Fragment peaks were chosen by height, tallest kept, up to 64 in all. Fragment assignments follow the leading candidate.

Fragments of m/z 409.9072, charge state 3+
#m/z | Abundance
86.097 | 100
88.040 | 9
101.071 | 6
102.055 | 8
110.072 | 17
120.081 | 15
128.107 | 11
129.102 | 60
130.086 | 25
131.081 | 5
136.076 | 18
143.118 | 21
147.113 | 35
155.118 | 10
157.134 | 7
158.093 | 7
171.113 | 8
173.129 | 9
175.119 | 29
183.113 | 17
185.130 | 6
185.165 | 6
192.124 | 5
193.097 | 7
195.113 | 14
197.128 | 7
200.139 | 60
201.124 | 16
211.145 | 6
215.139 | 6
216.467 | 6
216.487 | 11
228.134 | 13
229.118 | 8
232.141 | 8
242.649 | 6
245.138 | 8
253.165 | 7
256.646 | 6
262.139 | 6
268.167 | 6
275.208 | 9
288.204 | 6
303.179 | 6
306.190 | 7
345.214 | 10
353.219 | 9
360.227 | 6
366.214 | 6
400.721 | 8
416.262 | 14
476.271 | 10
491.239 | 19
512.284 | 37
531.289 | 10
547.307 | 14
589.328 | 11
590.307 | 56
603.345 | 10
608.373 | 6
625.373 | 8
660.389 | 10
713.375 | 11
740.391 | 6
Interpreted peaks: a_1 at 101.071 | E immonium at 102.055 | y_1-H2O at 129.102 | y_1-NH3 at 130.086 | y_2 2+ at 131.081 | y_1 at 147.113 | b_4 2+ at 228.134 | y_3 at 360.227 | b_7 at 740.391
Suggested sequence: QTPKEGVKVNK, probability 75%
Observed mass: 1226.700 Da

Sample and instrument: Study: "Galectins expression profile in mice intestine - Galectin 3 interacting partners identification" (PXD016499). Sample species: Mus musculus. Experimental condition: strain: C57BL/6; material: jejunum enterocytes. Protease for the digest: trypsin. The fragments were produced by HCD.